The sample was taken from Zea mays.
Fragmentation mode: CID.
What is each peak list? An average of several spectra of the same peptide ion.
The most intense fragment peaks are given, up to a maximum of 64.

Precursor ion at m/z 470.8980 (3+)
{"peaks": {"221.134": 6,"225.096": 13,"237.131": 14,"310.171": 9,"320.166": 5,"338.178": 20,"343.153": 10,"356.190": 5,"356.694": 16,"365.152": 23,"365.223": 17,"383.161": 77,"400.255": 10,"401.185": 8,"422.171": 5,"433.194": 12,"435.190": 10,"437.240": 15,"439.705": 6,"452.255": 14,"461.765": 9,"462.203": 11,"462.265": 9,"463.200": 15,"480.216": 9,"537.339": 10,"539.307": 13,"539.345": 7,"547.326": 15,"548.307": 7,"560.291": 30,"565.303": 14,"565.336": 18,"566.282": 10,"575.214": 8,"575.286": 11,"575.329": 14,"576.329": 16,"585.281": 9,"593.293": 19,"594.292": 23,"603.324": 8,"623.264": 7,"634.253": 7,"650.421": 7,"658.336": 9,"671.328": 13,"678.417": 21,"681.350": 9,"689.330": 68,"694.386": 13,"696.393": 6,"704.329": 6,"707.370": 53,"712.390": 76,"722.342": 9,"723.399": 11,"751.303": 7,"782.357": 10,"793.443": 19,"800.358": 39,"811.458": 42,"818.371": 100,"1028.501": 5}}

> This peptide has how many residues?
Peptide length = 12 residues.

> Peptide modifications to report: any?
Yes. The peptide carries the following: carbamidomethylation on C9.

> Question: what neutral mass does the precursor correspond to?
1409.672 Da, where the mass equals 3 times (m/z − 1.00728).

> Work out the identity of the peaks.
400.255 y3 +RPK, 560.291 y4 +C(cam), 689.330 y5 +E, 818.371 y6 +E, 1028.501 y8 +PI, 383.161 b4, 480.216 b5 +P, 593.293 b6 +I, 722.342 b7 +E, 671.328 y5-H2O, 800.358 y6-H2O, 401.185 y6-NH3++, 365.152 b4-H2O, 462.203 b5-H2O, 575.286 b6-H2O, 704.329 b7-H2O, 565.303 a6, 343.153 int. TGSP, 575.214 int. EEC(cam)R

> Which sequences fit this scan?
HTGSPIEEC(cam)RPK (0.99)

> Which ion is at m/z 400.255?
Peak m/z 400.255 -> y3: the last 3 residues (RPK), charge 1+.

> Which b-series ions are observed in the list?
b4, b5, b6 and b7.

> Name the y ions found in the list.
y3, y4, y5, y6 and y8.